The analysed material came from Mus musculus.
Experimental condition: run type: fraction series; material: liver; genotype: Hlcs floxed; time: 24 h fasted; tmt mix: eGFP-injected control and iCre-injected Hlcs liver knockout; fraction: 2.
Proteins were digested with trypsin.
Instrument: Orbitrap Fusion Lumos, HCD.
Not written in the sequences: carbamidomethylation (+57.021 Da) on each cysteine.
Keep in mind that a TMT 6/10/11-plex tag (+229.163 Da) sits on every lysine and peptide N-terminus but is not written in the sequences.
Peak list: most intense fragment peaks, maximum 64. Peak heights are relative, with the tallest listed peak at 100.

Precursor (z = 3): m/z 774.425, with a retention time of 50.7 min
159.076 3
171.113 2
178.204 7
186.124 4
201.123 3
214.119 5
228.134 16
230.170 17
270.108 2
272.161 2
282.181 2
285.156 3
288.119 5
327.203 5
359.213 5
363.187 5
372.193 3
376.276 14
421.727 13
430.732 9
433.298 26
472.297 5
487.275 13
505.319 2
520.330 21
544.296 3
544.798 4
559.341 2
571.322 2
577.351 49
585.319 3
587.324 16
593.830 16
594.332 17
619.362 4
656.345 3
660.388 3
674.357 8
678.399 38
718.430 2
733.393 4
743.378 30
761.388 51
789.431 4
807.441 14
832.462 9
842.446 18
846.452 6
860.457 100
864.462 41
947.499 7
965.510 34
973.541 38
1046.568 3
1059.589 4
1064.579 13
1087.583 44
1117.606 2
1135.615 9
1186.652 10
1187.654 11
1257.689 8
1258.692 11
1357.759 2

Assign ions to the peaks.
ion	m/z
y1	376.28
y2	433.30
y3	520.33
y4	577.35
y5	678.40
y6	807.44
y7	864.46
y8	965.51
y9	1064.58
y10	1135.62
b1	359.21
b2	472.30
b3	587.32
b4	674.36
b5	761.39
b6	860.46
b7	973.54
b8	1087.58
b9	1186.65
b10	1257.69
y4-H2O	559.34
y5-H2O	660.39
y6-H2O	789.43
y7-H2O	846.45
y8-H2O	947.50
y9-H2O	1046.57
y10-H2O	1117.61
b4-H2O	656.35
b5-H2O	743.38
b6-H2O	842.45
a5	733.39
a6	832.46
a8	1059.59
int TG	159.08
int VA	171.11
int NV-CO	186.12
int VT	201.12
int NV	214.12
int LN	228.13
int TGE-H2O	270.11
int AVT	272.16
int NVA	285.16
int TGE	288.12
int VLN	327.20
cleaved tag	230.17
b9 M+1	1187.65
b10 M+1	1258.69

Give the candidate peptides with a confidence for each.
#1 EIDSSVLNVAVTGETGSGK (prob. 99%)